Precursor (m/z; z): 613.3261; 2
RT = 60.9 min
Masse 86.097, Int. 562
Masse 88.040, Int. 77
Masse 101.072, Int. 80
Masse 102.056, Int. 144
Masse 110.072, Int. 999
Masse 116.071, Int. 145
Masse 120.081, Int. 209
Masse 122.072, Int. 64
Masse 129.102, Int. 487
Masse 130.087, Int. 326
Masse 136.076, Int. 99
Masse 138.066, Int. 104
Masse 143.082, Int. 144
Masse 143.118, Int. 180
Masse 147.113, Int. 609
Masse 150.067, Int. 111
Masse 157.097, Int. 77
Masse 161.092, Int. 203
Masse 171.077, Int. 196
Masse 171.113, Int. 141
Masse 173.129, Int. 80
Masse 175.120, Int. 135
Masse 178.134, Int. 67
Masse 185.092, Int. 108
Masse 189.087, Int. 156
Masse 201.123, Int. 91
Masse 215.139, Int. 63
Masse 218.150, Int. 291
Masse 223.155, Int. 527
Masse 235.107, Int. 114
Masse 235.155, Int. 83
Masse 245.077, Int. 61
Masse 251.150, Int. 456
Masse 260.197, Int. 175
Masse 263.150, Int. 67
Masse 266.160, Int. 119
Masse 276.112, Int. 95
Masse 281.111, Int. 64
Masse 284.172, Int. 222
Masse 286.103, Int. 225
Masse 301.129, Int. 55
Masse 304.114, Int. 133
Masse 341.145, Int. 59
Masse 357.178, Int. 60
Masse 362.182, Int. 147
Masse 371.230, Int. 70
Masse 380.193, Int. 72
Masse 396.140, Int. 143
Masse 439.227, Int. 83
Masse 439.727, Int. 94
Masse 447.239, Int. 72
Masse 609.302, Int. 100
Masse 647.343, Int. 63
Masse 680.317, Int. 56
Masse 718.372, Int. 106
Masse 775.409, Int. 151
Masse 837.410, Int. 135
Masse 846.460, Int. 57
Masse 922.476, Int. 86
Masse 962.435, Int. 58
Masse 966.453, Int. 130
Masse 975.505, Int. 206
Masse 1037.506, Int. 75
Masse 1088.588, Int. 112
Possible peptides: {"HLETQLDEIK": "high, 99%"}
Mods: none
Formula: C53H88N14O19
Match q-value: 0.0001
Protein: Rho-associated protein kinase let-502 (let-502, P92199)
Location: 791-800
Taxon: Caenorhabditis elegans
Assignments: [(110.072, "imm H"), (147.113, "y1"), (86.097, "imm L/I"), (223.155, "a2"), (129.102, "y1-H2O"), (251.150, "b2"), (130.087, "y1-NH3"), (975.505, "y8"), (260.197, "y2"), (362.182, "b3-H2O"), (102.056, "imm E"), (837.410, "b7"), (966.453, "b8"), (1088.588, "y9"), (609.302, "b5"), (101.072, "imm Q"), (88.040, "imm D"), (380.193, "b3"), (371.230, "y3-H2O"), (245.077, "DE internal"), (357.178, "QLD internal"), (846.460, "y7")]

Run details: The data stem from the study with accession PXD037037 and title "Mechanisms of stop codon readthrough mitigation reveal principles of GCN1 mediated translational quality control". The study's record names Caenorhabditis elegans and Homo sapiens. Protease for the digest: trypsin. MS2 spectra: HCD, acquired on Q Exactive HF.